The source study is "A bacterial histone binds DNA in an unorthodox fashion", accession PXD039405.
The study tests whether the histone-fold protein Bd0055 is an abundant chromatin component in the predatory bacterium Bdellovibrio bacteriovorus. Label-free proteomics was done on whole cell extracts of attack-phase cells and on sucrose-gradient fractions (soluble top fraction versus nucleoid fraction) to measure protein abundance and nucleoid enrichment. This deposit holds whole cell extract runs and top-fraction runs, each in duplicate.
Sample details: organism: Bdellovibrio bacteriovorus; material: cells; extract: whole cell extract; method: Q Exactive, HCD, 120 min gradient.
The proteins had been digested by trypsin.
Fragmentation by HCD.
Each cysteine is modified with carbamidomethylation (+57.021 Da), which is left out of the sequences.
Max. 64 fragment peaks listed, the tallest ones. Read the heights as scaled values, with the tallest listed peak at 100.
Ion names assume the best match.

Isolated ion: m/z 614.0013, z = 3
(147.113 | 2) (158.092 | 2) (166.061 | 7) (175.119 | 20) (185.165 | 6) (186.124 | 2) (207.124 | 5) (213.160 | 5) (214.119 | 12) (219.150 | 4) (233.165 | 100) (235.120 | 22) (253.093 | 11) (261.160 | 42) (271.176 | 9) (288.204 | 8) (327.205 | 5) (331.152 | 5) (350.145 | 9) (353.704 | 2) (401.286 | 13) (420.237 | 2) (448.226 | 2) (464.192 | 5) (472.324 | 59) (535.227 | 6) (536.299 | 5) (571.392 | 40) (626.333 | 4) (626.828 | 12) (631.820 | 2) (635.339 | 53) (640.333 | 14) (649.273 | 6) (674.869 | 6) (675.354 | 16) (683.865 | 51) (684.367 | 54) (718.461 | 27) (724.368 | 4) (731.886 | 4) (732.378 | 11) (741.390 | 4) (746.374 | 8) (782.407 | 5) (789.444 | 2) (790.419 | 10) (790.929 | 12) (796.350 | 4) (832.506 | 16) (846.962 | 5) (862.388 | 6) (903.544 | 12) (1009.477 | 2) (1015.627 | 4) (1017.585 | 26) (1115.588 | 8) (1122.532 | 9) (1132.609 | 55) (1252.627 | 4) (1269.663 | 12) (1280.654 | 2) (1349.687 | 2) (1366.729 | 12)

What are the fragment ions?
m/z 175.119: y1
m/z 288.204: y2
m/z 401.286: y3
m/z 472.324: y4
m/z 571.392: y5
m/z 718.461: y6
m/z 832.506: y7
m/z 903.544: y8
m/z 1017.585: y9
m/z 1132.609: y10
m/z 1269.663: y11
m/z 635.339: y11++
m/z 1366.729: y12
m/z 683.865: y12++
m/z 790.419: y14++
m/z 846.962: y15++
m/z 261.160: b2
m/z 1122.532: b10
m/z 158.092: y1-NH3
m/z 271.176: y2-NH3
m/z 1115.588: y10-NH3
m/z 626.333: y11-H2O++
m/z 626.828: y11-NH3++
m/z 1349.687: y12-NH3
m/z 675.354: y12-NH3++
m/z 731.886: y13-H2O++
m/z 732.378: y13-NH3++
m/z 233.165: a2
m/z 185.165: internal LV-CO
m/z 186.124: internal VN-CO
m/z 207.124: internal PH-CO
m/z 213.160: internal LV
m/z 214.119: internal VN
m/z 235.120: internal PH
m/z 253.093: internal HD
m/z 327.205: internal LVN
m/z 350.145: internal PHD
m/z 464.192: internal NPHD
m/z 535.227: internal PHDNA
m/z 649.273: internal PHDNAN
m/z 684.367: y12++ M+1

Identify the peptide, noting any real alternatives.
FLVNPHDNANFVALLR [0.99]